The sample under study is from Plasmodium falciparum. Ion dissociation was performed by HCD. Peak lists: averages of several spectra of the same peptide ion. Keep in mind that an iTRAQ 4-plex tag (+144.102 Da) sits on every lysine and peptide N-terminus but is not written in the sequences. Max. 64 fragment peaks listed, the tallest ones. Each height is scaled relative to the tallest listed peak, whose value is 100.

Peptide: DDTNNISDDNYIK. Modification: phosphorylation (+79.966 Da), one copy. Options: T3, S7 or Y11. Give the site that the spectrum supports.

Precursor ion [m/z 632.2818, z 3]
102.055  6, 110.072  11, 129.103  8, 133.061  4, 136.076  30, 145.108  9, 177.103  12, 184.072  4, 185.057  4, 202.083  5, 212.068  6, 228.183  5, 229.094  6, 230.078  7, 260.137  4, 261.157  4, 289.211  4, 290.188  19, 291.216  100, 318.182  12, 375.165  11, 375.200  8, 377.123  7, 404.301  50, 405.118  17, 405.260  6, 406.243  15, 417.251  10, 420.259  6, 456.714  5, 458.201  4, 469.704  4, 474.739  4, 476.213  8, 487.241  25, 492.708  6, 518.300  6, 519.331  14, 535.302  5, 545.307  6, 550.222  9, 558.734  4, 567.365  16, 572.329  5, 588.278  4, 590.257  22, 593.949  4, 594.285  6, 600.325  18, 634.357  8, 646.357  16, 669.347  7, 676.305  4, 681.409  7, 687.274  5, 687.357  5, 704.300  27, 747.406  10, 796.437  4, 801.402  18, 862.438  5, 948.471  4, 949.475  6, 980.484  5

b3 at 476.213, b4 at 590.257 and b5 at 704.300 will fit S7 but will not fit T3. Putting the modification on S7 matches y3 at 567.365, y4 at 681.409 and y5 at 796.437; putting it on Y11 does not. The modified residue is S7: DDTNNIS(ph)DDNYIK.

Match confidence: almost certain, 99%
Peak annotations:
291.216,y1
404.301,y2
567.365,y3
681.409,y4
796.437,y5
260.137,b1
375.165,b2
476.213,b3
590.257,b4
704.300,b5
980.484,y7-H3PO4
458.201,b3-H2O
687.274,b5-NH3
676.305,a5
202.083,int. DN-CO
229.094,int. NN
230.078,int. DN
136.076,Y immonium
145.108,cleaved tag